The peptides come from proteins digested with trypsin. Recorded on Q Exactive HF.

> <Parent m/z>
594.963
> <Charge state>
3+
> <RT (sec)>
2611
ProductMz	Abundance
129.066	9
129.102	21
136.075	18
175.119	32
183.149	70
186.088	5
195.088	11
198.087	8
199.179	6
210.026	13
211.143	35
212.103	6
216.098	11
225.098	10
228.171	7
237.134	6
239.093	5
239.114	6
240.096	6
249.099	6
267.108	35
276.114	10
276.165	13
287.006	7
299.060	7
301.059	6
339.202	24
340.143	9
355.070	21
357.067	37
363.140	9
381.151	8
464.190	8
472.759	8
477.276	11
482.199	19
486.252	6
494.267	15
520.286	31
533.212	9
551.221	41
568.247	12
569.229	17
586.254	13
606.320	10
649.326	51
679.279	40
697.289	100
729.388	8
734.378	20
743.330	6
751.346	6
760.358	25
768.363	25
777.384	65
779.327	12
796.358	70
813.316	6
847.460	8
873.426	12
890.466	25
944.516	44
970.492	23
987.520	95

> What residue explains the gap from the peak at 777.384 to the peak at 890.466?
gap=113.082; residue=leucine or isoleucine (L/I); residue mass=113.084

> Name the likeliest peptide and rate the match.
HENTSQVPLQESR[Deamidated]TR
Confidence: 90%

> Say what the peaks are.
y(1) (175.119), int. PL-28 (183.149), int. NT-18 (198.087), int. PL (211.143), int. NT (216.098), a(2) (239.114), b(2)-18 (249.099), b(2) (267.108), b(5)-18(2+) (276.114), y(2) (276.165), int. PLQ (339.202), b(6)-18(2+) (340.143), b(3)-18 (363.140), b(3) (381.151), b(4)-18 (464.190), b(4) (482.199), y(8)(2+) (494.267), y(4) (520.286), b(5)-18 (551.221), b(5) (569.229), y(5) (649.326), b(6)-18 (679.279), b(6) (697.289), y(6)-17 (760.358), a(7) (768.363), y(6) (777.384), b(7)-17 (779.327), b(7) (796.358), y(7) (890.466), y(8)-17 (970.492), y(8) (987.520)

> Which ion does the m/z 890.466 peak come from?
At m/z 890.466: y(7), corresponding to the last 7 residues (LQESRTR), charge 1+.

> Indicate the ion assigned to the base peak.
For m/z 697.289, the assignment is b(6): the first 6 residues (HENTSQ), charge 1+.

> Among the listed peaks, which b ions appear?
b2, b3, b4, b5, b6 and b7.